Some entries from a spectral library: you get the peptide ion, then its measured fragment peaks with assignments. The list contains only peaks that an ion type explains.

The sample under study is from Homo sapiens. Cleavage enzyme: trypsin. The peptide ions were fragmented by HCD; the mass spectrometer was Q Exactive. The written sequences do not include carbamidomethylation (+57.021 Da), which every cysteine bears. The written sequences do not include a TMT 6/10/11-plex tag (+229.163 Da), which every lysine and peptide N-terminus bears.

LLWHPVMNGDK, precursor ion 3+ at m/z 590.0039
159.092 [61] = immonium W
169.134 [379] = PV-CO internal
197.129 [216] = PV internal
230.170 [999] = cleaved tag
235.119 [64] = HP internal
315.259 [111] = a1
343.254 [274] = b1
376.276 [693] = y1
390.242 [245] = b4(2+)
428.343 [65] = a2
456.338 [619] = b2
491.304 [69] = y2
548.324 [194] = y3
614.423 [131] = a3
642.418 [394] = b3
645.339 [34] = y4-NH3
662.367 [259] = y4
751.483 [97] = a4
776.385 [30] = y5-NH3
779.477 [233] = b4
793.407 [399] = y5
892.474 [90] = y6
989.527 [92] = y7
Reliability: almost certain

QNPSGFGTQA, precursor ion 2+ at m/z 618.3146
120.081 [621] = immonium F
141.066 [163] = GT-H2O internal
159.076 [115] = GT internal
177.102 [146] = GF-CO internal
200.103 [483] = y2-H2O
201.087 [390] = y2-NH3
205.097 [128] = GF internal
212.103 [37] = NP internal
218.114 [118] = y2
230.113 [102] = TQ internal
230.170 [764] = cleaved tag
330.234 [111] = a1
358.228 [541] = b1
444.277 [154] = a2
472.271 [999] = b2
569.324 [41] = b3
628.364 [104] = a4
656.357 [309] = b4
685.383 [54] = a5
695.367 [37] = b5-H2O
713.377 [875] = b5
832.451 [327] = a6
860.448 [229] = b6
917.467 [155] = b7
1000.500 [41] = b8-H2O
1001.502 [45] = b8-H2O iso1
Reliability: almost certain

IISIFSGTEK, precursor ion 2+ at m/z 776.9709
120.081 [46] = immonium F
201.123 [28] = IS internal
230.170 [999] = cleaved tag
315.259 [320] = a1
343.254 [487] = b1
376.276 [303] = y1
428.343 [48] = a2
456.338 [264] = b2
505.318 [66] = y2
515.377 [38] = a3
525.360 [93] = b3-H2O
543.371 [347] = b3
606.366 [47] = y3
628.460 [80] = a4
638.444 [78] = b4-H2O
656.455 [128] = b4
663.388 [133] = y4
750.419 [178] = y5
767.966 [42] = prec-H2O(2+)
803.522 [119] = b5
890.556 [63] = b6
897.489 [252] = y6
947.577 [25] = b7
1010.573 [68] = y7
1048.623 [29] = b8
1097.604 [238] = y8
1177.670 [41] = b9
1210.690 [182] = y9
Reliability: almost certain